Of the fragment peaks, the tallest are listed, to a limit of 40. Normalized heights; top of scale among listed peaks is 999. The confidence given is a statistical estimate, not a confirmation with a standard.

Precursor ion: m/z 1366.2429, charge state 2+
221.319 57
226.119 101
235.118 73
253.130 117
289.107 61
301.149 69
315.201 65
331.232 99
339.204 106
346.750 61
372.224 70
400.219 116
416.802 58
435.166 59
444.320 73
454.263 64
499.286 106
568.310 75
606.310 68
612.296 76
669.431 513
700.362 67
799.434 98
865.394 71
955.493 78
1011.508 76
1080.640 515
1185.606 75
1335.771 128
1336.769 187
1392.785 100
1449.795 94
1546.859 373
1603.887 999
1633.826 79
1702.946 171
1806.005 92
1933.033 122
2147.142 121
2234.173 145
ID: VSGVGVSGGVETVGPGGPGTPGGSLPQLALK [very likely]
Modifications: none
Molecular formula: C119H199N33O40
Monoisotopic mass: 2730.4552 Da
Bond coverage: 14 of 30
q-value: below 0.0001
Neutral mass: 2730.471 Da
Assignments: {"1603.887": "y18", "1080.640": "y11", "669.431": "y6", "1546.859": "y17", "1336.769": "y14 M+1", "1702.946": "y19", "1335.771": "y14", "1933.033": "y21", "400.219": "b5", "499.286": "b6", "339.204": "internal LPQ", "226.119": "b3-H2O", "1392.785": "y15", "331.232": "y3", "799.434": "b10", "1449.795": "y16", "1633.826": "b20-H2O", "1011.508": "b12-H2O", "1185.606": "b14", "568.310": "b7-H2O", "444.320": "y4", "372.224": "a5", "301.149": "internal SGVG", "700.362": "b9"}

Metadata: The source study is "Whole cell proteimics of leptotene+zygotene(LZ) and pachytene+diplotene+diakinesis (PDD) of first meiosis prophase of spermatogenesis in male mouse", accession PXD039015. Source organism: Mus musculus. The peptides result from digestion with trypsin. Acquisition details: instrument Q Exactive Plus, fragmentation HCD.